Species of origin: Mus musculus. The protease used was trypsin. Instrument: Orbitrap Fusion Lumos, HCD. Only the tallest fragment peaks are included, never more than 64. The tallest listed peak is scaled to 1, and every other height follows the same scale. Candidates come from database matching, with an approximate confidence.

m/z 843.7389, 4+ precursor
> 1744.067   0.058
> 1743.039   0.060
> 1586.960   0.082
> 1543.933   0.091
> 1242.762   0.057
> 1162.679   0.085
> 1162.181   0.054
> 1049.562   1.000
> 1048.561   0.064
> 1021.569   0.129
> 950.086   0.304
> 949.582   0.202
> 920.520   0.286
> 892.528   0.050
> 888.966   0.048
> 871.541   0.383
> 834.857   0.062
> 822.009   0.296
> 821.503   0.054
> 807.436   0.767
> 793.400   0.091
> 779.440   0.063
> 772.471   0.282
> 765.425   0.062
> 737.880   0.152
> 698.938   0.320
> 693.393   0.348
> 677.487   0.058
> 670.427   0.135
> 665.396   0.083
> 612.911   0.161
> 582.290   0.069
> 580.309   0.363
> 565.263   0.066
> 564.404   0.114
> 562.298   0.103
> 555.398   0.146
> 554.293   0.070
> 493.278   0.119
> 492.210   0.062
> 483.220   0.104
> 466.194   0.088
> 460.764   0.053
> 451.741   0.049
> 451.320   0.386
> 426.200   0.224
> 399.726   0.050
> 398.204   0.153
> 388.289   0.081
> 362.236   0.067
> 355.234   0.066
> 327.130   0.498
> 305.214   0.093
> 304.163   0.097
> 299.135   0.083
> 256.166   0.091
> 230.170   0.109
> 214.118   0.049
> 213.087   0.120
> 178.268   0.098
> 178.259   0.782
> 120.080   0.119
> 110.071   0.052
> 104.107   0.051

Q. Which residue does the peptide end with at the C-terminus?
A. K = lysine.

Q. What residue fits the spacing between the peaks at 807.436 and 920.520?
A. Gap of 113.084 observed, consistent with residue mass 113.084 for leucine or isoleucine (L/I).

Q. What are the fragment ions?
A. 120.080 [imm. F], 213.087 [int PD], 214.118 [int NV], 256.166 [int VGV], 304.163 [int VFG], 305.214 [whole tag], 327.130 [int PDN], 355.234 [int VGVV], 362.236 [b1], 426.200 [int PDNV], 451.320 [y1], 483.220 [int PDNVG], 493.278 [b2], 555.398 [y4++], 562.298 [b3-H2O], 564.404 [y2], 580.309 [b3], 582.290 [int PDNVGV], 612.911 [y5++], 665.396 [a4], 670.427 [y6++], 677.487 [y3], 693.393 [b4], 698.938 [y7++], 772.471 [y8++], 779.440 [a5], 807.436 [b5], 822.009 [y9++], 871.541 [y10++], 892.528 [a6], 920.520 [b6], 949.582 [y12++], 950.086 [y12++ M+1], 1021.569 [a7], 1049.562 [b7], 1162.181 [y16++], 1162.679 [y16++ M+1], 1543.933 [y8]

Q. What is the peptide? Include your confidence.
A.
* (+304.21)-GMSLNLEPDNVGVVVFGN(+0.98)DK(+304.21)LIK(+304.21) (fairly high)

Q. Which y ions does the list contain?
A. y1, y2, y3, y4, y5, y6, y7, y8, y9, y10, y12 and y16.

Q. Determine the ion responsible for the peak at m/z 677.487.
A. m/z 677.487, ion y3, the last 3 residues (LIK), charge 1+.

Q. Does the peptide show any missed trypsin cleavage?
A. Missed after K20; count 1.

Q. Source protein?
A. ATP synthase F(1) complex subunit alpha, mitochondrial (Atp5f1a, Q03265), residues 104 to 126.